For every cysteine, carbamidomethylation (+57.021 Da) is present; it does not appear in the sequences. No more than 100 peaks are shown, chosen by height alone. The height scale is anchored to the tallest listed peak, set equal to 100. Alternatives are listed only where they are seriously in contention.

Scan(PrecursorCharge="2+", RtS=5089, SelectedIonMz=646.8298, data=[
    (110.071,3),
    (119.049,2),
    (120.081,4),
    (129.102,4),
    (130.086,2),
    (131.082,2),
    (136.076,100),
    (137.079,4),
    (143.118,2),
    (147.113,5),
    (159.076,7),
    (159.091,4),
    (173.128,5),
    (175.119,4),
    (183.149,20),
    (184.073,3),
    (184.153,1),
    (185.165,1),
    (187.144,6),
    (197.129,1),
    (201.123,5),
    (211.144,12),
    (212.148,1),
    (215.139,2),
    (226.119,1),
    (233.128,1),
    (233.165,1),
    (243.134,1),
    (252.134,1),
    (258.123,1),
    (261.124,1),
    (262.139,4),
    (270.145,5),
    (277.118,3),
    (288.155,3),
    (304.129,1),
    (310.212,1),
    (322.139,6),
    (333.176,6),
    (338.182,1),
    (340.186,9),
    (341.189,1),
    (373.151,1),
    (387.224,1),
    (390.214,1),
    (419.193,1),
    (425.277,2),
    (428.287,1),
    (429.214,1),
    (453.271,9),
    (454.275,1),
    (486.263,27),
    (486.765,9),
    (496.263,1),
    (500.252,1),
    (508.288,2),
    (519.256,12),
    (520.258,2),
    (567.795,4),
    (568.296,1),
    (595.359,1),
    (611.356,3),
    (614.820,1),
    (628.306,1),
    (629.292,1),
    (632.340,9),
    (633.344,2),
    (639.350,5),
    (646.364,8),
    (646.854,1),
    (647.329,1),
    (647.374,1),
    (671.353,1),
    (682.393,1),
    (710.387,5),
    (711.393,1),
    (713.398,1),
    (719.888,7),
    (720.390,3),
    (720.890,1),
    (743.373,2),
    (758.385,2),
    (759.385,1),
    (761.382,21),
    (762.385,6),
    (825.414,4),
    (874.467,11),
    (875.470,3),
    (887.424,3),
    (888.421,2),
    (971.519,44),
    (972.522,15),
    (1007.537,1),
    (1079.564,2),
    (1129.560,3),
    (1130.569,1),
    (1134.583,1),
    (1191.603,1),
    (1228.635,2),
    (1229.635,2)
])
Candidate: TGYPIELWADK (confidence 99%)
PTMs: none | Elemental formula: C61H89N13O18 | Calculated mass: 1291.6449 Da | Intensity explained: 77% | Protein's organism: Phaffia rhodozyma | Stretches of unproven order: none
Ion assignments: {"147.113": "y1", "262.139": "y2", "333.176": "y3", "519.256": "y4", "632.340": "y5", "761.382": "y6", "874.467": "y7", "971.519": "y8", "486.263": "y8^2", "1134.583": "y9", "567.795": "y9^2", "1191.603": "y10", "159.076": "b2", "322.139": "b3", "419.193": "b4", "129.102": "y1-18", "130.086": "y1-17", "743.373": "y6-18", "304.129": "b3-18", "131.082": "a2", "183.149": "int. PI-28", "211.144": "int. PI", "215.139": "int. IE-28", "233.128": "int. YP-28", "243.134": "int. IE", "258.123": "int. WA", "261.124": "int. YP", "340.186": "int. PIE", "373.151": "int. WAD", "429.214": "int. ELW", "453.271": "int. PIEL", "500.252": "int. ELWA", "639.350": "int. PIELW", "710.387": "int. PIELWA", "136.076": "imm(Y)", "159.091": "imm(W)", "137.079": "imm(Y) iso1", "184.153": "int. PI-28 iso1", "212.148": "int. PI iso1", "341.189": "int. PIE iso1", "454.275": "int. PIEL iso1", "486.765": "y8^2 iso1", "520.258": "y4 iso1", "568.296": "y9^2 iso1", "633.344": "y5 iso1", "711.393": "int. PIELWA iso1", "762.385": "y6 iso1", "875.470": "y7 iso1", "972.522": "y8 iso1"}

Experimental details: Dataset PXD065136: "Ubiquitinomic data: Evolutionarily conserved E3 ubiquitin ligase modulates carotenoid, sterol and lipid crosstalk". The sample derives from Phaffia rhodozyma. Proteins were subjected to digestion with trypsin. For these measurements the instrument was Q Exactive HF-X and fragmentation was done by HCD.